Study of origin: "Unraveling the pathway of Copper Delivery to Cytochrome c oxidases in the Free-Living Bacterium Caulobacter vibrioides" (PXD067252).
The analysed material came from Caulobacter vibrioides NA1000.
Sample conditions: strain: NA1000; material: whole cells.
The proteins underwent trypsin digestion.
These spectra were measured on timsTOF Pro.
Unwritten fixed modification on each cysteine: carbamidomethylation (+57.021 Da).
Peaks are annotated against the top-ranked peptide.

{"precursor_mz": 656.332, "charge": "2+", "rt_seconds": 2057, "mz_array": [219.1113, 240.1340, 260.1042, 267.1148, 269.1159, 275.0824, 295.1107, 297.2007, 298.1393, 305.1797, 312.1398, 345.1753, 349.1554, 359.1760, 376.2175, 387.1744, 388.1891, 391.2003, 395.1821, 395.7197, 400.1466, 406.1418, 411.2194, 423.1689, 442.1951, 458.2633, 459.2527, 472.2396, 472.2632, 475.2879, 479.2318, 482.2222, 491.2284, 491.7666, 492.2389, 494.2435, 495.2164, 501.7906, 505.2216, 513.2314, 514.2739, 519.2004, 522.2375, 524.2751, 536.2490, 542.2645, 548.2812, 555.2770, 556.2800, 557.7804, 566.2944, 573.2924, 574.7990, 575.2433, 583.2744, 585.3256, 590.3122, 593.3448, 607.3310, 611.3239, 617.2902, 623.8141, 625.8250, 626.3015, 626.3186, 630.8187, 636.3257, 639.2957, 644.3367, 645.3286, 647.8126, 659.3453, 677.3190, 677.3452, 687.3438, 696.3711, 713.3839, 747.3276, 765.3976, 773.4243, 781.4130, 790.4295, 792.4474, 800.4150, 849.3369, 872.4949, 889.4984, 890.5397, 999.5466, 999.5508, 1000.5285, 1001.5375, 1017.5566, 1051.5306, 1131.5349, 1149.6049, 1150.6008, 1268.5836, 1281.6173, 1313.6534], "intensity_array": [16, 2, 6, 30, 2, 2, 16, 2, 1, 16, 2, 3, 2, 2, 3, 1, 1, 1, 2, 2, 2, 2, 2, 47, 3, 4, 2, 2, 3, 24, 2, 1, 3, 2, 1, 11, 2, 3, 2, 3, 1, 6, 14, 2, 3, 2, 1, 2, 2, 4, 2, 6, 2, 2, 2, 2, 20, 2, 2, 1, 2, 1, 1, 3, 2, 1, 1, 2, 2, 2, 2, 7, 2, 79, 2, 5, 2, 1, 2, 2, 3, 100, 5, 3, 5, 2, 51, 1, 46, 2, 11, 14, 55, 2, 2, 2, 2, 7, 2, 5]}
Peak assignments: {"y3 +SAK": 305.1797, "y5 +GL": 475.2879, "y6 +D": 590.3122, "y7 +S": 677.3452, "y8 +L": 790.4295, "y8^2": 395.7197, "y9 +V": 889.4984, "y10 +Q": 1017.5566, "y11^2 +M": 574.7990, "b2 +YM": 295.1107, "b3 +Q": 423.1689, "b4 +V": 522.2375, "y5-17": 458.2633, "y6-17": 573.2924, "y10-18": 999.5466, "y10-17": 1000.5285, "y11-17^2": 566.2944, "b3-17": 406.1418, "a2": 267.1148, "a4": 494.2435, "int. MQ": 260.1042, "int. MQV": 359.1760}
Call: YMQVLSDGLSAK, almost certain, 99%
Molecular formula: C57H94N14O19S
Theoretical neutral mass: 1310.6540 Da
Share of listed intensity explained: 73%
Measured neutral mass: 1310.649 Da
Order not shown by the fragments: G8-L9, S10-K12